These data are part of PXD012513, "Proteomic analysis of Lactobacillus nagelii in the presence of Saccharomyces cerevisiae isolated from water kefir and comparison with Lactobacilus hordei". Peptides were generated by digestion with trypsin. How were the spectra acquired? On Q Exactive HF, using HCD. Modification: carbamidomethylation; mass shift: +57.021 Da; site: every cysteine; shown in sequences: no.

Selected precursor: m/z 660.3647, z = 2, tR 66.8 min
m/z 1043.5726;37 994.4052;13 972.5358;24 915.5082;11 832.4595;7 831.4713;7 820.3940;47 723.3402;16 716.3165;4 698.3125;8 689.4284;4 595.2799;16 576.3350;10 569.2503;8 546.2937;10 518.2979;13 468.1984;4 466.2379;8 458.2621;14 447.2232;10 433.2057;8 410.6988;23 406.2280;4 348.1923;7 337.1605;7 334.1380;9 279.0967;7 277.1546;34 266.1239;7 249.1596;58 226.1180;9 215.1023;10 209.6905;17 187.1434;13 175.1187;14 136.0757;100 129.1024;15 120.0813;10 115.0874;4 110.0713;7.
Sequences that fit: {"LYAGPEIAVASTK": 0.99}
Modifications: none; Formula: C60H98N14O19; Calculated mass: 1318.7133 Da; Bond coverage: 5 of 12; Specificity: one end was not made by the enzyme; Order not fixed by the main ion series: L1-Y2, P5-I7, A8-V9, A10-K13
Fragment assignments: 406.2280 is y4; 576.3350 is y6; 915.5082 is y9; 458.2621 is y9^2+; 972.5358 is y10; 1043.5726 is y11; 277.1546 is b2; 348.1923 is b3; 129.1024 is y1-18; 249.1596 is a2; 226.1180 is internal-AGP; 136.0757 is imm(Y)